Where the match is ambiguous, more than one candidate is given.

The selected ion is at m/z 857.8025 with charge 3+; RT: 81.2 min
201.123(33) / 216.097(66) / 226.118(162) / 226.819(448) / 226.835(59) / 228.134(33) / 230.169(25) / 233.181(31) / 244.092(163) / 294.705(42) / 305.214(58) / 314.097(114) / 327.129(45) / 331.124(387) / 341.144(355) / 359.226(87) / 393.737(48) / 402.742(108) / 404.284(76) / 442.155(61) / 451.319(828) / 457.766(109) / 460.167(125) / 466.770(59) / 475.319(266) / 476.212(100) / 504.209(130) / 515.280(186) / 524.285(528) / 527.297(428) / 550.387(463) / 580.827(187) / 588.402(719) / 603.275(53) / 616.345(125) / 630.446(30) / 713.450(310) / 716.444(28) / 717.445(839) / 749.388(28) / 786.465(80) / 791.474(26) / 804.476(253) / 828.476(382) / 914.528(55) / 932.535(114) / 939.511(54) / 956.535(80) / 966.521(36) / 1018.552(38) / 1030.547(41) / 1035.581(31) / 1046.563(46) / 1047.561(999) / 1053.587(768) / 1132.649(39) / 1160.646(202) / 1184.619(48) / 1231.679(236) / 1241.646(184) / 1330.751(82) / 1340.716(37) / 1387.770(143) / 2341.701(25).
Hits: {"(+304.21)-GLIESQDIAVGMPQDYVK(+304.21)": "99%"}
PTMs: a TMTpro tag on the N-terminus and a TMTpro tag on K18
Formula: C102[13C]14H189N23[15N]4O35S
Theoretical neutral mass: 2570.3911 Da
Precursor error: -2.1 ppm
Matched intensity: 77%
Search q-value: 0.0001
From protein: Lipoprotein (Bd0803, Q6MPP5)
Protein positions: 142-159
Observed mass: 2570.386 Da
Fragment matches: 216.097 is internal SQ | 226.118 is internal PQ | 228.134 is internal AVG | 244.092 is internal QD | 305.214 is whole tag | 331.124 is internal SQD | 341.144 is internal PQD | 451.319 is y1 | 460.167 is internal ESQD | 475.319 is b2 | 504.209 is internal PQDY | 527.297 is y6++ | 550.387 is y2 | 588.402 is b3 | 603.275 is internal PQDYV | 713.450 is y3 | 717.445 is b4 | 786.465 is b5-H2O | 804.476 is b5 | 828.476 is y4 | 914.528 is b6-H2O | 932.535 is b6 | 939.511 is y5-NH3 | 956.535 is y5 | 1035.581 is y6-H2O | 1047.561 is b7 | 1053.587 is y6 | 1132.649 is a8 | 1160.646 is b8 | 1184.619 is y7 | 1231.679 is b9 | 1241.646 is y8 | 1330.751 is b10 | 1340.716 is y9 | 1387.770 is b11

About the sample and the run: Biological source: Bdellovibrio bacteriovorus HD100. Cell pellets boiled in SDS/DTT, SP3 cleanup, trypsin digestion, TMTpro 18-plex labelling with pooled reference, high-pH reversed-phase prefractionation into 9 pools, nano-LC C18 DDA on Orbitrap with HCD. The sample: strain: HD100 and K-12 MG1655; material: cell pellet; genotype: wild type; medium: Ca/HEPES buffer. Enzyme: trypsin. The peptides were measured on Orbitrap Fusion Lumos.